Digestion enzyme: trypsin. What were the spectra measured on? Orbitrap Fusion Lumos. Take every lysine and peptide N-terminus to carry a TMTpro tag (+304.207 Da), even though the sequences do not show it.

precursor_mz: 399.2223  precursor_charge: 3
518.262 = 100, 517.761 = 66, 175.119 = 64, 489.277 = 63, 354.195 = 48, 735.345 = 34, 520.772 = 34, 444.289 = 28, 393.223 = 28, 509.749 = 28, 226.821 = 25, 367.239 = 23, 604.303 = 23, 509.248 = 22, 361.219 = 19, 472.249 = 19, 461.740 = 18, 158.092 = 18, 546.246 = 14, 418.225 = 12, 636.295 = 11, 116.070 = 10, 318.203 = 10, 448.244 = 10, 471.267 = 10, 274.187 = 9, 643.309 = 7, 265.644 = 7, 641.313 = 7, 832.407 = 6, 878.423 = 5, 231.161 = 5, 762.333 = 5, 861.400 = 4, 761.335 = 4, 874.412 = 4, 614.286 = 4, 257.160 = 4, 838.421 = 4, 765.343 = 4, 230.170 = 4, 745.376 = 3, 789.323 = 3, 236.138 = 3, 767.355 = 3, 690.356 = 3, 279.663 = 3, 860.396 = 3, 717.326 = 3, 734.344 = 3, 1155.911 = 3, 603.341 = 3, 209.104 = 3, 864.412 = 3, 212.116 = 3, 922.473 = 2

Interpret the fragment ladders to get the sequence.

From precursor m/z 399.2223 and charge 3+, the neutral mass comes to 1194.645 Da.

For the y series, read from the C-terminus and start from water plus a proton (19.018):
y1 175.119: +156.101 = R
y2 274.187: +99.068 = V
y3 361.219: +87.032 = S
y4 489.277: +128.058 = Q
y5 604.303: +115.026 = D
y6 735.345: +131.042 = M
Intact peptide (MH+) less the final y ion: 460.31 = R with the terminal +304.21

The sequence assigned to this spectrum is RMDQSVR, and its computed mass is 1194.646 Da.

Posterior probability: 99%
Fragment matches: 158.09 is y1-NH3; 175.12 is y1; 231.16 is b1^2; 236.14 is y4-H2O^2; 257.16 is y2-NH3; 274.19 is y2; 354.20 is b3^2; 361.22 is y3; 418.23 is b4^2; 461.74 is b5^2; 471.27 is y4-H2O; 472.25 is y4-NH3; 489.28 is y4; 604.30 is y5; 690.36 is b3-NH3; 735.35 is y6; 922.47 is b5